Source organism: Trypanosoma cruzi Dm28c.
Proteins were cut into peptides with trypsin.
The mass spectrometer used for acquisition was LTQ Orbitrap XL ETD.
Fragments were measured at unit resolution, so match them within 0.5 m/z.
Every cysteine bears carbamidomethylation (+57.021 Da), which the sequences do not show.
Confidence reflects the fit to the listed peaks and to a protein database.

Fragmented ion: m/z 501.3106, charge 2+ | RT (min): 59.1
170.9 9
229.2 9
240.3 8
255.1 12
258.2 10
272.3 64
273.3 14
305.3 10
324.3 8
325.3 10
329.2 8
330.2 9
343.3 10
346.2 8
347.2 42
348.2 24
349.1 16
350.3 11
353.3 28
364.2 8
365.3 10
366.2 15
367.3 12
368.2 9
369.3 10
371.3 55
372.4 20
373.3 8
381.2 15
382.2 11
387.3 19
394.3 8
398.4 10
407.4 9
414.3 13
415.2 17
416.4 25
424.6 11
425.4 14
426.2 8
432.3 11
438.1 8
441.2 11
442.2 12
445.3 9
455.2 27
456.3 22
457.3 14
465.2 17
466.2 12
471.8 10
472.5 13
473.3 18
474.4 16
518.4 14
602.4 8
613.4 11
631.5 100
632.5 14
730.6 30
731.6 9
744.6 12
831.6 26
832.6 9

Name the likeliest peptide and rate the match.
* GISLFLVPR (firm)

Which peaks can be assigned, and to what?
272.3 = y2, 631.5 = y5, 744.6 = y6, 831.6 = y7, 416.4 = y7^2, 258.2 = b3, 518.4 = b5, 730.6 = b7, 240.3 = b3-H2O, 613.4 = b6-H2O, 353.3 = b4-H2O or y3-H2O, 371.3 = y3 or b4, 632.5 = y5 M+1, 731.6 = b7 M+1, 832.6 = y7 M+1

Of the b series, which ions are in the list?
b3, b5 and b7.

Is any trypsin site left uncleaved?
Missed cleavages: none.

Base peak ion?
The ion at m/z 631.5 is y5, corresponding to the last 5 residues (FLVPR), charge 1+.

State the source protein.
Acyl-CoA dehydrogenase (TCDM_06407, V5DCV2), residues 250 to 258.